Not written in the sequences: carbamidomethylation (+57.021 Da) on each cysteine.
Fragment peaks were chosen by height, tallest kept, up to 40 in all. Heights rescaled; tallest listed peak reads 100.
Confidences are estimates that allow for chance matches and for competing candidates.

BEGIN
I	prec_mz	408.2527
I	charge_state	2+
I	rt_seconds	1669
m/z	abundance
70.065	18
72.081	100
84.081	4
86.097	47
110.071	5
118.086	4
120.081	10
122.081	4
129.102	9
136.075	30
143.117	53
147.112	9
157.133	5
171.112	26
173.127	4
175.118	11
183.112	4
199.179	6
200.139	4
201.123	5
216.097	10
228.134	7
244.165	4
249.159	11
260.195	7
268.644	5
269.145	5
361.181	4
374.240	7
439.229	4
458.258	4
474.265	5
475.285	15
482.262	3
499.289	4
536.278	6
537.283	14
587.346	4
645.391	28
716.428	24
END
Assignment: VAGITNLK
Posterior probability: 99%
Mods: none; Monoisotopic mass: 814.4913 Da; Error: -0.5 ppm; Explained intensity: 67%; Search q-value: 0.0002; Taxon: Homo sapiens; Termini: one end was not made by the enzyme
Ion assignments: 72.08 (imm V) | 84.08 (imm K-NH3) | 86.10 (imm L/I) | 129.10 (y(1)-H2O) | 143.12 (a(2)) | 147.11 (y(1)) | 171.11 (b(2)) | 200.14 (a(3)) | 216.10 (TN internal) | 228.13 (b(3)) | 260.20 (y(2)) | 374.24 (y(3)) | 458.26 (y(4)-NH3) | 475.29 (y(4)) | 645.39 (y(6)) | 716.43 (y(7))

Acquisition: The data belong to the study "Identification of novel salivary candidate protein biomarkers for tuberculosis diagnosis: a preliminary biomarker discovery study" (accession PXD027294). The sample under study is from Homo sapiens. Peptides were generated by digestion with trypsin. Measured on Q Exactive (HCD).